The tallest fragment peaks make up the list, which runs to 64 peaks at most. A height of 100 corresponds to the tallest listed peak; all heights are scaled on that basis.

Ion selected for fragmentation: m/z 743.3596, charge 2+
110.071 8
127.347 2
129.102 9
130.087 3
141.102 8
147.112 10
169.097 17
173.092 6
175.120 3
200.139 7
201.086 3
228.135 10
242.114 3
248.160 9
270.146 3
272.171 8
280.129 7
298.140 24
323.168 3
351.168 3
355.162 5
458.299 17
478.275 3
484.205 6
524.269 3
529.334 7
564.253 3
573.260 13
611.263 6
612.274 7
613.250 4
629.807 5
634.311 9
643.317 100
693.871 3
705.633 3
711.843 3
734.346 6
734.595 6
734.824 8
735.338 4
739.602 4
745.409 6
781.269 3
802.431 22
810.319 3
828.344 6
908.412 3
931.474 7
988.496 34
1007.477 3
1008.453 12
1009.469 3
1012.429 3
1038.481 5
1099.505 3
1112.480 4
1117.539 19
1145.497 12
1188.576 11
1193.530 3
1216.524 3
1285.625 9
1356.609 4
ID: EAPAEGEGSEAPITK, very high
Modified residues: none | Monoisotopic mass: 1484.6995 Da | Mass error: +3.5 ppm | Explained intensity: 67% | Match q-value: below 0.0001 | Organism: Mus musculus | Neutral mass: 1484.705 Da
Fragment ions:
147.11  y1
248.16  y2
458.30  y4
529.33  y5
745.41  y7
802.43  y8
931.47  y9
988.50  y10
1117.54  y11
1188.58  y12
1285.63  y13
643.32  y13^2+
201.09  b2
298.14  b3
828.34  b9
129.10  y1-18
130.09  y1-17
634.31  y13-18^2+
280.13  b3-18
351.17  b4-18
810.32  b9-18
173.09  a2
270.15  a3
734.35  precursor-18^2+
141.10  AP-28 internal
169.10  AP internal
355.16  PAEG internal
484.21  PAEGE internal

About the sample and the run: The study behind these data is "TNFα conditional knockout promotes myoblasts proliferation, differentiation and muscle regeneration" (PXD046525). Species sampled: Mus musculus. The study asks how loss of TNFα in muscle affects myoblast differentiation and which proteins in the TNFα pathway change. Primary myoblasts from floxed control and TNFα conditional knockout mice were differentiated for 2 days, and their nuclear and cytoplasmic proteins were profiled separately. Sample details: material: primary myoblasts; genotype: floxed control (Tnf flox); time: 2 days differentiation; extract: cytoplasmic protein fraction. The digesting enzyme was trypsin. The mass spectrometer used was Orbitrap Exploris 480, with HCD as the fragmentation method.